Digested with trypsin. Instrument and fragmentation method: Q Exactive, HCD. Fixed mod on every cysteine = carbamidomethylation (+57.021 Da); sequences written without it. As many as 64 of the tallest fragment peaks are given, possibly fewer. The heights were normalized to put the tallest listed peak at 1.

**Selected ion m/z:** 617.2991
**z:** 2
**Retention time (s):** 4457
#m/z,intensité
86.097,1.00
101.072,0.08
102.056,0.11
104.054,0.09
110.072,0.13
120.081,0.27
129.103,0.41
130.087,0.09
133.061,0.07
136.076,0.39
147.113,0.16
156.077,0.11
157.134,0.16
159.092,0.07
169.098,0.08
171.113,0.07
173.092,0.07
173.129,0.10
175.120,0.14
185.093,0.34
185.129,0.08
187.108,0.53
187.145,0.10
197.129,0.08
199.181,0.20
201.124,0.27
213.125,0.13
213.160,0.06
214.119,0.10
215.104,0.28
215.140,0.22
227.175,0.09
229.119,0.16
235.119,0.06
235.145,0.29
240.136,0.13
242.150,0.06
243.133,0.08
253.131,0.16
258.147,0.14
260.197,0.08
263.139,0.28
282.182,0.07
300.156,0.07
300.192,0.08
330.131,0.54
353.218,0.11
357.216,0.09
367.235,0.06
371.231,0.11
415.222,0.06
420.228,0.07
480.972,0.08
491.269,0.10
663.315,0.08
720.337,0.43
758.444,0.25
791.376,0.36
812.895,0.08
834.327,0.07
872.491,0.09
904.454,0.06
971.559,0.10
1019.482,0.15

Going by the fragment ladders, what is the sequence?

Converting the precursor at m/z 617.2991 (2+) to neutral mass gives 1232.584 Da.

y series, read from the C-terminus, starting from water plus a proton (19.018):
y1 147.113: +128.095 = K
y2 260.197: +113.084 = L/I
y3 420.228: +160.031 = C(+57.02)
y4 491.269: +71.041 = A
y6 663.315: +172.046 = tentatively D + G, order unknown
y7 720.337: +57.022 = G
y8 791.376: +71.039 = A
y9 904.454: +113.078 = L/I
y10 1019.482: +115.028 = D
From: last y ion; to: whole peptide (MH+); difference: 214.11 = tentatively D + V, order unknown

The b ions, taken from the N-terminus, build up from a proton (1.007):
b2 215.104: +214.097 = tentatively D + V, order unknown
b3 330.131: +115.027 = D

These steps get as far as <214.097>DLAG<172.046>ACLK, leaving the gaps open. I and L are not distinguished.

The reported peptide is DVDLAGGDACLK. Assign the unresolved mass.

214.097: DV, 214.095 by calculation
172.046: GD, 172.048 by calculation
Total: 1232.571 Da calculated, 1232.584 Da from the precursor.

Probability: 99%
Matched peaks:
| m/z | ion |
|---|---|
| 86.10 | imm L/I |
| 129.10 | y1-H2O |
| 130.09 | y1-NH3 |
| 147.11 | y1 |
| 187.11 | a2 |
| 215.10 | b2 |
| 242.15 | int. LAG |
| 260.20 | y2 |
| 300.16 | int. DLA |
| 330.13 | b3 |
| 420.23 | y3 |
| 491.27 | y4 |
| 663.32 | y6 |
| 720.34 | y7 |
| 791.38 | y8 |
| 904.45 | y9 |
| 1019.48 | y10 |